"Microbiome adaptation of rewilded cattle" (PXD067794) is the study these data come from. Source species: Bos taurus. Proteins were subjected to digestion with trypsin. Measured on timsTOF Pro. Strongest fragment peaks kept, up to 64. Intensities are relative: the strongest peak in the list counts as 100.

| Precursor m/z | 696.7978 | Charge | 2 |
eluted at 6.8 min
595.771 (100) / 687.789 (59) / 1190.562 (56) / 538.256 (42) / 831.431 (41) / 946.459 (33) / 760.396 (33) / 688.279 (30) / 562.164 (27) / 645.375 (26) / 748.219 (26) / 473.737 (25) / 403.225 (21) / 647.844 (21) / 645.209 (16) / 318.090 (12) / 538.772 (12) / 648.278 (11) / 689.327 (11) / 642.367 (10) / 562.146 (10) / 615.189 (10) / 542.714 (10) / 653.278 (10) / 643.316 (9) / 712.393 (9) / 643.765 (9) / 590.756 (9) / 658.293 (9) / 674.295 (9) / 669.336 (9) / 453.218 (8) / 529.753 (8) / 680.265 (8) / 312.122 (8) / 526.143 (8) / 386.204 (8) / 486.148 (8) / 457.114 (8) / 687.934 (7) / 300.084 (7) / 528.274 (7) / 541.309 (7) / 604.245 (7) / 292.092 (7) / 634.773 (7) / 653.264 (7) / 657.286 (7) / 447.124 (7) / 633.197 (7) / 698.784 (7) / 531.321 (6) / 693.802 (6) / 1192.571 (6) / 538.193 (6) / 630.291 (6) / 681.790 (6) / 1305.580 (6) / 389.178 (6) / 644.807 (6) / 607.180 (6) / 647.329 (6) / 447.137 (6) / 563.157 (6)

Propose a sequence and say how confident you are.
SDDEDADNKVER
Estimated probability: 99%

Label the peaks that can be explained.
y10^2 at 595.771, precursor-H2O^2 at 687.789, y9^2 at 538.256, y7 at 831.431, y8 at 946.459, y6 at 760.396, precursor-NH3^2 at 688.279, b5 at 562.164, y5 at 645.375, b7 at 748.219, y8^2 at 473.737, y3 at 403.225, b3 at 318.090, b6-H2O at 615.189, y11^2 at 653.278, y3-NH3 at 386.204, b3-H2O at 300.084, b6 at 633.197, y4 at 531.321, y11 at 1305.580, b4 at 447.137

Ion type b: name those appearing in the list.
b3, b4, b5, b6 and b7.

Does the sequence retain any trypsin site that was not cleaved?
1 (after K9).

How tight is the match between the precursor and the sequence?
That is an error of +0.7 ppm, since the calculated m/z is 696.7973.